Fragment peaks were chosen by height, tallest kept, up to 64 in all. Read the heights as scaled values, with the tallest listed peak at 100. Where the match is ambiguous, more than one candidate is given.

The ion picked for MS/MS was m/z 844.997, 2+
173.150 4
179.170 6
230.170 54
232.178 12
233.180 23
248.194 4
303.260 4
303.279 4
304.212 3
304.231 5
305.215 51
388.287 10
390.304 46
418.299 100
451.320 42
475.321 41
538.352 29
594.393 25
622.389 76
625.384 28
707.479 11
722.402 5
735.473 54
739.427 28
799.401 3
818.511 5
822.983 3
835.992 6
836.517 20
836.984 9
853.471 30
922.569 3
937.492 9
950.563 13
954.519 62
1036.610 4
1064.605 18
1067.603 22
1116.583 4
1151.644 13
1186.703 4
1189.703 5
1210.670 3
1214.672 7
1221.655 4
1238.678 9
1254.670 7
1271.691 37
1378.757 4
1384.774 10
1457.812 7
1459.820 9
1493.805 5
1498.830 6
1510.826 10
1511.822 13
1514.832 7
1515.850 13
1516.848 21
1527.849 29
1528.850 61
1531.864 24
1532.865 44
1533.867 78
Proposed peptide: [TMTpro]-LGFITNNSSK[TMTpro]
Confidence: very high, 99%
Lower-ranked matches: n/a
Share of listed intensity explained: 62%
Cleavages seen: 9 of 9
From protein: Glycerol-3-phosphate phosphatase (PGP, A6NDG6)
Residues: 63-72
Species: Homo sapiens
Ions assigned: 418.299 = b1; 622.389 = b3; 954.519 = y6; 735.473 = b4; 305.215 = intact tag; 390.304 = a1; 451.320 = y1; 475.321 = b2; 1271.691 = y9; 853.471 = y5; 538.352 = y2; 739.427 = y4; 625.384 = y3; 594.393 = a3; 1067.603 = y7; 836.517 = b5; 1064.605 = b7; 950.563 = b6; 1151.644 = b8; 707.479 = a4; 937.492 = y6-NH3; 1238.678 = b9; 1214.672 = y8; 1254.670 = y9-NH3; 835.992 = parent-H2O++; 722.402 = y4-NH3; 818.511 = b5-H2O; 1221.655 = b9-NH3; 1036.610 = a7; 1210.670 = a9; 922.569 = a6

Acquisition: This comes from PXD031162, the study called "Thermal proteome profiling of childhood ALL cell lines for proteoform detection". Sample origin: Homo sapiens. Experimental condition: material: cells; health: childhood B cell precursor acute lymphoblastic leukemia; extract: soluble protein after heat treatment; fraction: 56. The peptides come from proteins digested with trypsin. Spectra from Q Exactive HF, fragmentation method HCD.